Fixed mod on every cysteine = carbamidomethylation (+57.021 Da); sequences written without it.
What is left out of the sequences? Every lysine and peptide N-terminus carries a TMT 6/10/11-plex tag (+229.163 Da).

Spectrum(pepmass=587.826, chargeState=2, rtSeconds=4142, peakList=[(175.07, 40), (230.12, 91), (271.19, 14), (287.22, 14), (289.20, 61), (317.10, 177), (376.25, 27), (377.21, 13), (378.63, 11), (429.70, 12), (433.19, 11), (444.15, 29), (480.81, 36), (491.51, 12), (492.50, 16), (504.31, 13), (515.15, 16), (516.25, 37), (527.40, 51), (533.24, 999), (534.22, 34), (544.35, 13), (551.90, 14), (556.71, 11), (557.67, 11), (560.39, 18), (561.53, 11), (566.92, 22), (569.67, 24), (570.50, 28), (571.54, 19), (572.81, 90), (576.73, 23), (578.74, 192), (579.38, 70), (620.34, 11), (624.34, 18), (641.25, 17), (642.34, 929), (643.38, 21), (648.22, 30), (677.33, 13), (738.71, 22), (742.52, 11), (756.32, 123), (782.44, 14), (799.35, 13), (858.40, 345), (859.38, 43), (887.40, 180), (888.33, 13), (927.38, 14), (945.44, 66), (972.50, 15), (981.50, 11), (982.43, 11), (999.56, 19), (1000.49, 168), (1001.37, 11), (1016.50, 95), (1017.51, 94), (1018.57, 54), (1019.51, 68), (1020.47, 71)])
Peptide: SPLDNMIR (very strong, 99%)
Monoisotopic mass: 1173.6379 Da | Bond coverage: 6 of 7 | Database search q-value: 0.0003 | Order not shown by the fragments: P2-L3
Ions assigned: y1 = 175.07; a1 = 289.20; b1 = 317.10; y4-17 = 516.25; b3 = 527.40; y4 = 533.24; y4 isotope = 534.22; precursor-18^2 = 578.74; b4 = 642.34; b4 isotope = 643.38; y5 = 648.22; b5 = 756.32; y7 = 858.40; b6 = 887.40; b6 isotope = 888.33; b7 = 1000.49; b7 isotope = 1001.37

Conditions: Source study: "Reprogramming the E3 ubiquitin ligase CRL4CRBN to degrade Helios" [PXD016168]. Organism(s): Homo sapiens. Sample details: run type: fraction series; strain: Jurkat; material: cells; health: T-cell acute lymphoblastic leukemia cell line; time: 4 hours; tmt channels: vehicle (DMSO) x3, ALV1 1 µM, ALV2 1 µM; fraction: 5. Proteolytic enzyme: trypsin. Instrument: Orbitrap Fusion Lumos, CID. The fragment scans are low resolution (about ±0.5 m/z).